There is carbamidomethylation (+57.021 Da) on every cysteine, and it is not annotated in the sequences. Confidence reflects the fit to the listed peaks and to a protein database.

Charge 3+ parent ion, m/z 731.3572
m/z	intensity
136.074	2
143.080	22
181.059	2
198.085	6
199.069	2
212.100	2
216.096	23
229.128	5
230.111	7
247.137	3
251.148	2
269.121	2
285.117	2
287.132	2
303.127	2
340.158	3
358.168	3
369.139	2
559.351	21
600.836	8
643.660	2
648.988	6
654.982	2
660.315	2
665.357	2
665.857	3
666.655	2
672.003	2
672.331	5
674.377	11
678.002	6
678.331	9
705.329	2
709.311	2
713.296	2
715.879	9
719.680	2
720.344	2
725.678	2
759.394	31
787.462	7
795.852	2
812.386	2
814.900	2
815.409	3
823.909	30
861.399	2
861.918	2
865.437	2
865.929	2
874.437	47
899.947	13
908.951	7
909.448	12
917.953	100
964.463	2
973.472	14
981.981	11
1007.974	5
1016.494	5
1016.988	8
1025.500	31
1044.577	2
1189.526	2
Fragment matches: 143.080 b2, 198.085 int SQ-H2O, 212.100 b3-H2O, 216.096 int SQ, 230.111 b3, 269.121 int ASQ-H2O, 285.117 int SQS-H2O, 287.132 int ASQ, 303.127 int SQS, 340.158 b4-H2O, 358.168 b4, 559.351 y5, 600.836 y10²⁺, 665.357 y11²⁺, 665.857 y11²⁺ M+1, 674.377 y6, 715.879 y12²⁺, 725.678 parent-NH3³⁺, 759.394 y13²⁺, 787.462 y7, 814.900 y14-H2O²⁺, 815.409 y14-NH3²⁺, 823.909 y14²⁺, 865.437 y15-H2O²⁺, 865.929 y15-NH3²⁺, 874.437 y15²⁺, 908.951 y16-H2O²⁺, 909.448 y16-NH3²⁺, 917.953 y16²⁺, 973.472 y17-NH3²⁺, 981.981 y17²⁺, 1016.494 y18-H2O²⁺, 1016.988 y18-NH3²⁺, 1025.500 y18²⁺
Possible peptides:
1) AASQSTESTERQELDSARLL (secure, 99%)
Modifications: none
Chemical formula: C88H150N28O37
Monoisotopic mass: 2191.0717 Da
Cleavages seen: 12 of 19
Protein match: ADAMTS-like protein 2 (Adamtsl2, Q7TSK7)
Protein positions: 349-368
Protein's organism: Mus musculus
Cleavage: one end was not made by the enzyme
Order not fixed by the main ion series: R11-E13, S16-L20

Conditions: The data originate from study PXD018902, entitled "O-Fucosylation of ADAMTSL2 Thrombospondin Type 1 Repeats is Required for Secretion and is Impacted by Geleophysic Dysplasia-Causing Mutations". The sample analysed here came from Mus musculus. Experimental condition: strain: HEK293T (expression host); material: purified recombinant ADAMTSL2-Myc-6xHis protein. Protease for the digest: chymotrypsin. Mass spectrometer: Q Exactive. Fragmentation method: HCD.